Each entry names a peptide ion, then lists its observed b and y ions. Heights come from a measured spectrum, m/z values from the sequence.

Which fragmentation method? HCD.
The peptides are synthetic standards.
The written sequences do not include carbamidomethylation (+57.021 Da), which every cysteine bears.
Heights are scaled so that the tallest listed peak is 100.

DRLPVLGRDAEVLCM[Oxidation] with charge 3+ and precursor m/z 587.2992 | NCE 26
166.05 (35%) (y1)
326.08 (48%) (y2)
439.17 (9%) (y3)
511.79 (2%) (b9^2+)
538.24 (1%) (y4)
547.31 (2%) (b10^2+)
611.83 (15%) (b11^2+)
661.36 (38%) (b12^2+)
717.91 (100%) (b13^2+)
797.92 (47%) (b14^2+)

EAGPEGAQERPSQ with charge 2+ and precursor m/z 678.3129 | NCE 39
147.08 (24%) (y1)
234.11 (13%) (y2)
258.11 (11%) (b3)
331.16 (22%) (y3)
487.26 (20%) (y4)
549.76 (7%) (y10^2+)
616.30 (21%) (y5)
744.36 (41%) (y6)
815.40 (23%) (y7)
872.42 (100%) (y8)
1001.46 (32%) (y9)
1098.52 (10%) (y10)
1155.54 (14%) (y11)

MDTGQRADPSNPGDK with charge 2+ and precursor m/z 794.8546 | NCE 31
147.11 (10%) (y1)
247.07 (2%) (b2)
262.14 (10%) (y2)
319.16 (5%) (y3)
416.21 (88%) (y4)
530.26 (10%) (y5)
671.82 (67%) (y13^2+)
689.30 (5%) (b6)
714.34 (73%) (y7)
760.34 (2%) (b7)
875.37 (100%) (b8)
900.41 (2%) (y9)
1059.45 (8%) (b10)
1173.50 (55%) (b11)
1327.57 (5%) (b13)
1442.60 (10%) (b14)

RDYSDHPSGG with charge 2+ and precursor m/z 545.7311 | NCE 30
220.09 (8%) (y3)
272.14 (3%) (b2)
317.15 (94%) (y4)
387.66 (29%) (b6^2+)
436.19 (9%) (b7^2+)
454.20 (4%) (y5)
479.70 (28%) (b8^2+)
508.22 (9%) (b9^2+)
522.23 (2%) (b4)
637.26 (46%) (b5)
774.32 (100%) (b6)
819.33 (1%) (y8)

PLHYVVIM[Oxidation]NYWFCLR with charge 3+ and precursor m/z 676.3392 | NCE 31
175.12 (12%) (y1)
211.14 (3%) (b2)
305.67 (2%) (b5^2+)
348.20 (8%) (b3)
411.75 (5%) (b7^2+)
448.23 (22%) (y3)
485.26 (9%) (b8^2+)
511.27 (12%) (b4)
595.30 (77%) (y4)
610.33 (27%) (b5)
623.82 (5%) (b10^2+)
709.40 (52%) (b6)
781.38 (100%) (y5)
822.49 (24%) (b7)
944.44 (20%) (y6)
969.52 (9%) (b8)
1058.49 (29%) (y7)
1083.57 (11%) (b9)

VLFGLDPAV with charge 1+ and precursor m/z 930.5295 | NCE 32
189.12 (10%) (y2)
213.16 (37%) (b2)
286.18 (100%) (y3)
360.23 (10%) (b3)
401.20 (28%) (y4)
417.25 (26%) (b4)
530.33 (8%) (b5)
645.36 (17%) (b6)
718.38 (7%) (y7)

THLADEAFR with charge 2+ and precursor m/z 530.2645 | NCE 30
175.12 (5%) (y1)
239.11 (84%) (b2)
322.19 (2%) (y2)
352.20 (28%) (b3)
393.22 (4%) (y3)
423.24 (3%) (b4)
479.74 (34%) (y8^2+)
522.27 (14%) (y4)
538.26 (3%) (b5)
637.29 (12%) (y5)
708.33 (58%) (y6)
738.34 (1%) (b7)
821.42 (100%) (y7)

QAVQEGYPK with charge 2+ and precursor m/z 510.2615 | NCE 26
147.11 (8%) (y1)
200.10 (31%) (b2)
244.17 (100%) (y2)
299.17 (27%) (b3)
361.18 (23%) (y6^2+)
407.23 (11%) (y3)
410.71 (31%) (y7^2+)
464.25 (51%) (y4)
593.29 (71%) (y5)
721.35 (94%) (y6)
776.36 (6%) (b7)
820.42 (61%) (y7)
873.41 (2%) (b8)
891.46 (15%) (y8)

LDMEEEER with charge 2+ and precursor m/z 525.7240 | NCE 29
175.12 (9%) (y1)
229.12 (58%) (b2)
304.16 (16%) (y2)
360.16 (5%) (b3)
411.67 (16%) (y6^2+)
433.20 (15%) (y3)
469.18 (1%) (y7^2+)
489.20 (3%) (b4)
562.25 (48%) (y4)
691.29 (53%) (y5)
822.33 (100%) (y6)
937.36 (65%) (y7)

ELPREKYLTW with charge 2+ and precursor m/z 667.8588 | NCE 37
205.10 (100%) (y1)
243.13 (15%) (b2)
306.14 (99%) (y2)
458.75 (16%) (b7^2+)
496.29 (14%) (b4)
515.29 (12%) (b8^2+)
546.80 (8%) (y8^2+)
565.81 (4%) (b9^2+)
625.33 (12%) (b5)
710.39 (4%) (y5)
753.43 (48%) (b6)
916.49 (50%) (b7)
1029.57 (45%) (b8)
1092.58 (40%) (y8)
1130.62 (10%) (b9)

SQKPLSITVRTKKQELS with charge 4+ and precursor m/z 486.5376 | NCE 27
106.05 (15%) (y1)
216.10 (18%) (b2)
219.13 (2%) (y2)
321.18 (5%) (b6^2+)
397.23 (8%) (y10^3+)
434.93 (10%) (y11^3+)
463.94 (8%) (y12^3+)
477.78 (5%) (b9^2+)
533.99 (22%) (y14^3+)
544.82 (10%) (y9^2+)
554.33 (8%) (b5)
575.67 (5%) (b15^3+)
576.68 (48%) (y15^3+)
595.35 (100%) (y10^2+)
613.37 (25%) (b16^3+)
619.37 (5%) (y16^3+)
641.36 (20%) (b6)
651.89 (30%) (y11^2+)
695.41 (38%) (y12^2+)
800.48 (8%) (y14^2+)

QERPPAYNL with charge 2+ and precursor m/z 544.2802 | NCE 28
132.10 (26%) (y1)
246.14 (38%) (y2)
258.11 (6%) (b2)
340.18 (12%) (b6^2+)
409.21 (7%) (y3)
414.21 (16%) (b3)
421.71 (10%) (b7^2+)
478.73 (28%) (b8^2+)
674.35 (14%) (y6)
679.35 (52%) (b6)
830.45 (14%) (y7)
842.42 (100%) (b7)
956.46 (33%) (b8)
959.49 (5%) (y8)

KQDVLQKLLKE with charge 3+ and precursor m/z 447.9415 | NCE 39
148.06 (79%) (y1)
257.16 (25%) (b2)
276.16 (100%) (y2)
372.19 (33%) (b3)
389.24 (33%) (y3)
471.26 (46%) (b4)
502.32 (21%) (y4)
584.34 (25%) (b5)
630.42 (25%) (y5)
712.40 (8%) (b6)
758.48 (4%) (y6)